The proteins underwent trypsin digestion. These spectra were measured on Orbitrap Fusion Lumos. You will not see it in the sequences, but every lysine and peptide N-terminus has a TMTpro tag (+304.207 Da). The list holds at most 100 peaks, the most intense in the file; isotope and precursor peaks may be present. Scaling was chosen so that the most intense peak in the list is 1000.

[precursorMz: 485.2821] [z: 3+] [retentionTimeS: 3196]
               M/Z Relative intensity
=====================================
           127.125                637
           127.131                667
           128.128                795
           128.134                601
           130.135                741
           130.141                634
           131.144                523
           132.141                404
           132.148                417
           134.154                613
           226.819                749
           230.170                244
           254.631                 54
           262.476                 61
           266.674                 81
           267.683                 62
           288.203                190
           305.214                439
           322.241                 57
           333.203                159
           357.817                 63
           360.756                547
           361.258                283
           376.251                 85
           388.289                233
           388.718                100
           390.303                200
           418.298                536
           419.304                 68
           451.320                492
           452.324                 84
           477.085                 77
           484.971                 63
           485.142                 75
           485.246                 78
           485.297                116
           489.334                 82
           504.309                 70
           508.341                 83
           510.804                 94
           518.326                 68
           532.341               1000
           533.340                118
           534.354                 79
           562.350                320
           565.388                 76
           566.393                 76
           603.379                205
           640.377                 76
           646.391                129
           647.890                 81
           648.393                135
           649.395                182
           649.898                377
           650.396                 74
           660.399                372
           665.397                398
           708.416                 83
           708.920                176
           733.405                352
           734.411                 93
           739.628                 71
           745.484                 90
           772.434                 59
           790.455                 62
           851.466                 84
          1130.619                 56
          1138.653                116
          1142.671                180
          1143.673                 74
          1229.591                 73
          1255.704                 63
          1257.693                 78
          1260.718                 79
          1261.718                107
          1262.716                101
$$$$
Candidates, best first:
* INAGEMT[Dehydrated]K [0.90]
Formula: C51[13C]14H110N12[15N]4O18S; Calculated mass: 1452.8256 Da; Error: -0.8 ppm; Bonds covered: 7 of 7; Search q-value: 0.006; Protein match: Uncharacterized protein (Bd1072, Q6MP00); Location: 21-28; Protein's organism: Bdellovibrio bacteriovorus; Order not shown by the fragments: none
Peak annotations: 532.341 b2; 128.128 reporter ion; 130.135 reporter ion; 127.131 reporter ion; 127.125 reporter ion; 130.141 reporter ion; 134.154 reporter ion; 128.134 reporter ion; 418.298 b1; 131.144 reporter ion; 451.320 y1; 305.214 whole tag; 132.148 reporter ion; 132.141 reporter ion; 665.397 y3; 660.399 b4; 603.379 b3; 390.303 a1; 333.203 y3++; 533.340 b2 isotope; 388.718 y4-H2O++; 851.466 y5; 452.324 y1 isotope; 534.354 y2; 419.304 b1 isotope; 267.683 y2++